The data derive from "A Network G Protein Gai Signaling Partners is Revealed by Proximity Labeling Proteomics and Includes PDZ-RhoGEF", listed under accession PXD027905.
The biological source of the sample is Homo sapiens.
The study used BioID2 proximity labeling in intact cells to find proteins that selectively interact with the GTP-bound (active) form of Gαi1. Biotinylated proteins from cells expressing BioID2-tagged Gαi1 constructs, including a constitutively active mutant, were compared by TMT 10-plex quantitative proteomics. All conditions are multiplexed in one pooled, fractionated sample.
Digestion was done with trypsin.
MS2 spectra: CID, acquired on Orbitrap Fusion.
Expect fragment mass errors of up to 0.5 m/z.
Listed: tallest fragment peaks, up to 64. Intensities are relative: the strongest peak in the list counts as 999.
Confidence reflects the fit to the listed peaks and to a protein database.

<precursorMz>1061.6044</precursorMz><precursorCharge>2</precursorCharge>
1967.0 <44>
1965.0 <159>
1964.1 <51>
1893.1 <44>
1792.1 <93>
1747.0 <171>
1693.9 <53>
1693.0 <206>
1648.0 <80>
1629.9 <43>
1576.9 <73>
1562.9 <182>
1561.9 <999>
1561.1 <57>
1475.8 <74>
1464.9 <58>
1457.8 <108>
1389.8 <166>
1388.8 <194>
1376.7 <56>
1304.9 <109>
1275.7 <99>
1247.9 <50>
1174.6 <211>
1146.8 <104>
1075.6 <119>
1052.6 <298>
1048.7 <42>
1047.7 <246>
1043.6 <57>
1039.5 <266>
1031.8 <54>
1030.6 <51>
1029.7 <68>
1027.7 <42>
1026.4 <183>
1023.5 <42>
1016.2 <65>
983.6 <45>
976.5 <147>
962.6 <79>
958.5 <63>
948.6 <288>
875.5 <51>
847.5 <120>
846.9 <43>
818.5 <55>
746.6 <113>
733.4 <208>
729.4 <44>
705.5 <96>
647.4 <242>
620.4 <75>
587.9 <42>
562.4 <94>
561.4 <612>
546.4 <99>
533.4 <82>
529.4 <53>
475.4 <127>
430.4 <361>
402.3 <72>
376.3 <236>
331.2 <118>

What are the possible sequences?
[TMT6plex]-TVMPC[Carbamidomethyl]GTVVTTVTAVK[TMT6plex] (99%)

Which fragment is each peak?
  376.3 y1
  475.4 y2
  546.4 y3
  647.4 y4
  746.6 y5
  847.5 y6
  948.6 y7
  1047.7 y8
  1146.8 y9
  1247.9 y10
  1304.9 y11
  1464.9 y12
  733.4 y12++
  1561.9 y13
  1693.0 y14
  846.9 y14++
  1792.1 y15
  331.2 b1
  430.4 b2
  561.4 b3
  818.5 b5
  875.5 b6
  976.5 b7
  1075.6 b8
  1174.6 b9
  1275.7 b10
  1376.7 b11
  1475.8 b12
  1576.9 b13
  1648.0 b14
  1747.0 b15
  529.4 y3-NH3
  729.4 y5-NH3
  1029.7 y8-H2O
  958.5 b7-H2O
  1457.8 b12-H2O
  1629.9 b14-H2O
  402.3 a2
  533.4 a3
  1052.6 prec-H2O++
  562.4 b3 M+1
  1048.7 y8 M+1
  1562.9 y13 M+1
  1693.9 y14 M+1

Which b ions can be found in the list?
b1, b2, b3, b5, b6, b7, b8, b9, b10, b11, b12, b13, b14 and b15.